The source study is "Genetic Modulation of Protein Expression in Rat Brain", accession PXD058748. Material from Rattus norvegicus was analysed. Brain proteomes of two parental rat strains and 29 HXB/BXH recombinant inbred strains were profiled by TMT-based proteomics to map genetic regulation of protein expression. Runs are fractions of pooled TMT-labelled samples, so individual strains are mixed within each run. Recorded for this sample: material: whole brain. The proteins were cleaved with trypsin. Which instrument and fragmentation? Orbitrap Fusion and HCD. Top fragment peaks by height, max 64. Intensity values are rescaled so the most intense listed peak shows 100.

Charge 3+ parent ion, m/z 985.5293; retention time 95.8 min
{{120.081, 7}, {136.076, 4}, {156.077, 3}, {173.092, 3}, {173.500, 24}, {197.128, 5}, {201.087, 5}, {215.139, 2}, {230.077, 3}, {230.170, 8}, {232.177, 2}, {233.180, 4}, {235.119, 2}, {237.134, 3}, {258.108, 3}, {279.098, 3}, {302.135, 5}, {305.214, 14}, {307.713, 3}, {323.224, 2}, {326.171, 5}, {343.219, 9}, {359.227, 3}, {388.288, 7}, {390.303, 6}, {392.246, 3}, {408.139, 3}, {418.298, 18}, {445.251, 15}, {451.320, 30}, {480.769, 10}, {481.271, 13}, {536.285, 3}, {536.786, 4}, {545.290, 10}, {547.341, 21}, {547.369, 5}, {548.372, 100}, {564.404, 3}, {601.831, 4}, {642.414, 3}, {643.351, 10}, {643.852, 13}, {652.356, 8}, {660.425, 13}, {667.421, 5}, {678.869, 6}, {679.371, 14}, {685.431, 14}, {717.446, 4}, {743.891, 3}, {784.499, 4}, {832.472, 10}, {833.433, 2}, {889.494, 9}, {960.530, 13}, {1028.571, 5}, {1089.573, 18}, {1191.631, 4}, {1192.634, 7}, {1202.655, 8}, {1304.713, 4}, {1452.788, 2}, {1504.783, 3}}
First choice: [+304.2071]-IEIGDGAELTAEFLYDEVHPK[+304.2071] (99%)
Elemental formula: C122[13C]14H210N26[15N]4O42
Calculated mass: 2953.5570 Da
Error: +3.1 ppm
Matched intensity: 67%
Bond coverage: 16 of 20
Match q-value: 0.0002
Neutral mass: 2953.566 Da
Order not shown by the fragments: T10-F13, D16-E17
Fragment ions: 451.32 y1, 548.37 y2, 685.43 y3, 343.22 y3^2+, 784.50 y4, 1028.57 y6, 1191.63 y7, 1304.71 y8, 418.30 b1, 547.34 b2, 660.43 b3, 717.45 b4, 832.47 b5, 889.49 b6, 960.53 b7, 1089.57 b8, 1202.66 b9, 667.42 y3-H2O, 643.85 y8-H2O^2+, 642.41 b3-H2O, 390.30 a1, 173.09 internal TA, 197.13 internal LT-H2O, 201.09 internal AE, 215.14 internal LT, 230.08 internal GDG, 235.12 internal HP, 237.13 internal VH, 258.11 internal GAE, 279.10 internal YD, 302.14 internal TAE, 408.14 internal YDE, 120.08 imm(F), 136.08 imm(Y), 305.21 tag ion